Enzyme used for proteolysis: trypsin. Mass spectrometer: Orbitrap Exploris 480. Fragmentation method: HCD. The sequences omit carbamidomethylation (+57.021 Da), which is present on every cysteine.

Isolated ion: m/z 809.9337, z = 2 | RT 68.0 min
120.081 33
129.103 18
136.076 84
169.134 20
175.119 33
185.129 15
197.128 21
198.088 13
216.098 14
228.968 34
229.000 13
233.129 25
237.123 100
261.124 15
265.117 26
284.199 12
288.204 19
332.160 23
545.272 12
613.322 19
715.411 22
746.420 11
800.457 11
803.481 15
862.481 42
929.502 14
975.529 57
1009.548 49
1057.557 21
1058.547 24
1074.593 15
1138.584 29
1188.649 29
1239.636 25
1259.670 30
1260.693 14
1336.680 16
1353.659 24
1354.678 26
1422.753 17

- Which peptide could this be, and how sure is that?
  VPYANVGDLVMVSVR (99%)

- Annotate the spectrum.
  imm Y (136.076), a2 (169.134), y1 (175.119), b2 (197.128), int PYA (332.160), b5 (545.272), y7 (803.481), y9 (975.529), y10 (1074.593), y11 (1188.649), y12 (1259.670), y13 (1422.753)
Probable second peptide in the scan: TYNTEFFNALELR, 2+, precursor 809.40. Ions: b2 (265.117), y2 (288.204), y6 (715.411), y7 (862.481), y8 (1009.548), y9 (1138.584), y10 (1239.636)